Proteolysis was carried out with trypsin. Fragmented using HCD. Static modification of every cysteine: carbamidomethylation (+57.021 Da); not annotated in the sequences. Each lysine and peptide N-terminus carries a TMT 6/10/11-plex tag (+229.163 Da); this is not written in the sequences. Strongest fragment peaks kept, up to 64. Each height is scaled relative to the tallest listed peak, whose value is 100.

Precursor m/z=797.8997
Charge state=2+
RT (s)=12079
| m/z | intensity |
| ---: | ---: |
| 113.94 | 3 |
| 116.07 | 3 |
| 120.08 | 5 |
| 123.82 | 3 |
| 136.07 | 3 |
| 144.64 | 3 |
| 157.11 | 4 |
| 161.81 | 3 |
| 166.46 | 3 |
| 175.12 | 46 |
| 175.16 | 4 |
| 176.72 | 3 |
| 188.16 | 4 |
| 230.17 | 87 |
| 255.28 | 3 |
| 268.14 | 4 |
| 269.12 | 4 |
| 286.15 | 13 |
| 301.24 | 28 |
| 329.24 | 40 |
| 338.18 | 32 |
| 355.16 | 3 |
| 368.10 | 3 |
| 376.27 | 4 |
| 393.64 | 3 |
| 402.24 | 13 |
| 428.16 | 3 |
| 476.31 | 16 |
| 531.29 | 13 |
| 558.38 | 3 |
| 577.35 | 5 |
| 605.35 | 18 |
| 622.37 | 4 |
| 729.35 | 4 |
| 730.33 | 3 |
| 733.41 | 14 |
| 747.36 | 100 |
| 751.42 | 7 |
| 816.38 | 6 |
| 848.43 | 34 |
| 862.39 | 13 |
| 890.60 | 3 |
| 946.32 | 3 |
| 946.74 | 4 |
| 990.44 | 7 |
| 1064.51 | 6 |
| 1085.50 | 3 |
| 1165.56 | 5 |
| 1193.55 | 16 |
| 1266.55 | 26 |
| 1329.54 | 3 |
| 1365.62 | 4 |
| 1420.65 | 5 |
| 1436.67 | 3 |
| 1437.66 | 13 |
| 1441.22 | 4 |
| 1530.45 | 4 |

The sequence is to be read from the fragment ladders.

The precursor sits at m/z 797.8997 with charge 2+, so the neutral mass is 1593.785 Da.

Starting from water plus a proton (19.018), the y series reads from the C-terminus:
y1 175.12: +156.10 = R
y3 402.24: +227.12 = a gap consistent with A + R, or L/I + N, or Q + V
y4 531.29: +129.05 = E
y6 747.36: +216.07 = a gap consistent with D + T, or E + S
y7 862.39: +115.03 = D
y8 990.44: +128.05 = Q
y10 1266.55: +276.11 = a gap consistent with E + F
Intact peptide (MH+) less the final y ion: 328.24 = V with the terminal +229.16

From the N-terminus, the b series, with one proton (1.007) as its origin:
b1 329.24: +328.23 = V with the terminal +229.16
b2 476.31: +147.07 = F
b3 605.35: +129.04 = E
b4 733.41: +128.06 = Q
b5 848.43: +115.02 = D
b7 1064.51: +216.08 = a gap consistent with D + T, or E + S
b8 1193.55: +129.04 = E
Delta mass, final b ion to full peptide (MH+ minus water): 383.23 = an unresolved gap

Together the steps give VFEQD{216.08}E{227.12}R, with each open stretch written as its mass.

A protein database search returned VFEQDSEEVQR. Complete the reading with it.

216.08: SE, 216.075 by calculation
227.12: VQ, 227.127 by calculation
Calculated mass 1593.784 Da; observed 1593.785 Da.

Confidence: 99%
Fragment ions: 175.12 y1, 402.24 y3, 531.29 y4, 747.36 y6, 862.39 y7, 990.44 y8, 1266.55 y10, 329.24 b1, 476.31 b2, 605.35 b3, 733.41 b4, 848.43 b5, 1064.51 b7, 1193.55 b8, 157.11 y1-H2O, 286.15 y2-NH3, 729.35 y6-H2O, 730.33 y6-NH3, 301.24 a1, 577.35 a3, 1165.56 a8, 120.08 immonium F, 230.17 whole tag